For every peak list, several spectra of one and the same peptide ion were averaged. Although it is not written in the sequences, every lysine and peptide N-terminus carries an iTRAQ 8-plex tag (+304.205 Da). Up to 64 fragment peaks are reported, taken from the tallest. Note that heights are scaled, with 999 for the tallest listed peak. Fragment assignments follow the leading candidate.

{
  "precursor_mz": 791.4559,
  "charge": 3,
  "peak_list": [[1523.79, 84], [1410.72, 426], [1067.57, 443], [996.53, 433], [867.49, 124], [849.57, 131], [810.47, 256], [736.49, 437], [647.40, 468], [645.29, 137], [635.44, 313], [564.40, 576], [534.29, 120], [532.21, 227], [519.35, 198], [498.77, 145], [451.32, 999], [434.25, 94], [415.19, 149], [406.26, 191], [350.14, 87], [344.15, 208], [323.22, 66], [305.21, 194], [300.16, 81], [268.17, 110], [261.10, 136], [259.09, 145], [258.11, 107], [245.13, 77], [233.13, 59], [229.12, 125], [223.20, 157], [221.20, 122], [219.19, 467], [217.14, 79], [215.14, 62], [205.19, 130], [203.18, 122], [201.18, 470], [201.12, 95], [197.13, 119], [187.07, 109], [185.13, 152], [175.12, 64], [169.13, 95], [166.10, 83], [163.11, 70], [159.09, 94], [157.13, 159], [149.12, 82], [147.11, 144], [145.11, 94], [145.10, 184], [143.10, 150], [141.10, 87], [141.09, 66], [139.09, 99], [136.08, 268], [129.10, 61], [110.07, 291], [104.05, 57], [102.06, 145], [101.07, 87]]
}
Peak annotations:
101.07  imm Q
102.06  imm E
136.08  imm Y
157.13  internal AL-28
185.13  internal AL
187.07  internal GE
197.13  internal LT-18
201.12  internal LD-28
215.14  internal LT
229.12  internal LD
258.11  internal GEA
300.16  internal ALD
305.21  intact tag
344.15  internal LDD
350.14  internal YGE
406.26  b(1)
415.19  internal ALDD
451.32  y(1)
519.35  b(2)
564.40  y(2)
635.44  y(3)
647.40  b(3)
736.49  y(4)
810.47  b(4)
849.57  y(5)
867.49  b(5)
996.53  b(6)
1067.57  b(7)
1410.72  b(10)
1523.79  b(11)
Sequence: TLQYGEALDDLLTAIK [99%]
Modifications: only the fixed ones
Calculated monoisotopic mass: 2371.3460 Da
Share of listed intensity explained: 61%
Bonds covered: 13 of 15
Source protein: Dihydroorotate dehydrogenase (quinone) (pyrD, P0A7E1)
Protein positions: 183-198
Taxon: Escherichia coli
Residues the ladder does not order: L8-D10

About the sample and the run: The sample comes from Escherichia coli. Acquired with HCD fragmentation.